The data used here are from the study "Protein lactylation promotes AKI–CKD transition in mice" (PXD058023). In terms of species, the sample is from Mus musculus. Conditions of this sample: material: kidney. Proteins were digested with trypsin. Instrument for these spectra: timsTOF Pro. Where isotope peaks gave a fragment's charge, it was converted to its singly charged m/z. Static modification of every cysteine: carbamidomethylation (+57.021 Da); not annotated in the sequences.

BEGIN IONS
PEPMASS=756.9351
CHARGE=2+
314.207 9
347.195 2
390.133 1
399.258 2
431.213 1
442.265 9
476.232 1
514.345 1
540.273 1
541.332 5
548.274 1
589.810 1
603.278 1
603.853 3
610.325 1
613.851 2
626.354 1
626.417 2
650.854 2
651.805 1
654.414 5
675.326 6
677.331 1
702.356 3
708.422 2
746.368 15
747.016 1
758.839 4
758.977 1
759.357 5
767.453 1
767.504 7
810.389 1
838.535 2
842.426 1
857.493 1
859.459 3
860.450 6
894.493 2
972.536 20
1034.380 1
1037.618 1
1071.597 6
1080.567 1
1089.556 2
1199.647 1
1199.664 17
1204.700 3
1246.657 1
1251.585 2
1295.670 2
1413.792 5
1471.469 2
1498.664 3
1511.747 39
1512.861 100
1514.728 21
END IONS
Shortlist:
1) VK(+86.04)QVLLAQAEAEK - strong, 90%
PTMs: hydroxyisobutyrylation on K2
Precursor mass error: -0.2 ppm
Share of listed intensity explained: 63%
Cleavages seen: 9 of 12
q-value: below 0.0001
Measured neutral mass: 1511.856 Da
Explained peaks:
mz,ion
1512.861,precursor
972.536,y9
1199.664,y11
746.368,y7
314.207,b2
442.265,b3
767.504,b6
675.326,y6
1071.597,y10
541.332,b4
654.414,b5
1413.792,y12
859.459,y8
838.535,b7
347.195,y3
476.232,y4
842.426,y8-NH3
1037.618,b9